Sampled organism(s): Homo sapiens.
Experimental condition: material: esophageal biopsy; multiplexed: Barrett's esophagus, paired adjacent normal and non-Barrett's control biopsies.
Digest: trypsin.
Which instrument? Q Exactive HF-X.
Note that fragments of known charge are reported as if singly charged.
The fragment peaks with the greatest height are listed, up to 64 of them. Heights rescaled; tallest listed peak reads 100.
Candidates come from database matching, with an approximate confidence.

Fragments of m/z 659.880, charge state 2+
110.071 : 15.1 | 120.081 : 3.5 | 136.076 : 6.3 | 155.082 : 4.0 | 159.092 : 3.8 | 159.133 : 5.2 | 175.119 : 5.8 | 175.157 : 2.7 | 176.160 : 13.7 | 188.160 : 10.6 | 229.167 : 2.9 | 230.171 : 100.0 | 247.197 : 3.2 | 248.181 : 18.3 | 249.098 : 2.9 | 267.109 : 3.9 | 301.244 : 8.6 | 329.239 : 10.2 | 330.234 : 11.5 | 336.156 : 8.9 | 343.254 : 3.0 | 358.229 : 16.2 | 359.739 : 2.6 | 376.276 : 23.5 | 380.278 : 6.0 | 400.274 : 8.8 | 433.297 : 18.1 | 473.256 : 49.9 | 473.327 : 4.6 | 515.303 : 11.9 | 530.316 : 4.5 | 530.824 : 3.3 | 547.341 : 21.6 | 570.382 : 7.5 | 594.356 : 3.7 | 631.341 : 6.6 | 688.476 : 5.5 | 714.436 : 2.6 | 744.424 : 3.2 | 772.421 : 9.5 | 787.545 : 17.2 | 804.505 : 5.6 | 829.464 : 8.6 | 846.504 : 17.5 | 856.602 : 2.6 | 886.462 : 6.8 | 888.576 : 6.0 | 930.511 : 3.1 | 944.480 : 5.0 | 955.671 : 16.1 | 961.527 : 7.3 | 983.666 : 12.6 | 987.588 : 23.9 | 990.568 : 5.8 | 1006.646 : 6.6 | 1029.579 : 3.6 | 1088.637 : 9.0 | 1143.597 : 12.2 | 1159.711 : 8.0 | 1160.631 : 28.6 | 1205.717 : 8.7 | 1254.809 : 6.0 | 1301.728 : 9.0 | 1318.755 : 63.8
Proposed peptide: [TMT6plex]-QDWLNGK[TMT6plex]
Match confidence: 95%
Modified residues: a TMT 6/10/11-plex tag on the N-terminus and a TMT 6/10/11-plex tag on K7
Molecular formula: C54[13C]8H97N13[15N]2O16
Bond coverage: 5 of 6
Observed mass: 1317.745 Da
Cleavage: one end was not made by the enzyme
Order taken from the database: W3-L4
Identified fragments: 376.276 = y1; 433.297 = y2; 547.341 = y3; 846.504 = y5; 961.527 = y6; 358.229 = b1; 473.256 = b2; 772.421 = b4; 886.462 = b5; 530.316 = y3-NH3; 330.234 = a1; 631.341 = a3; 744.424 = a4; 1318.755 = prec; 159.092 = imm(W); 230.171 = whole tag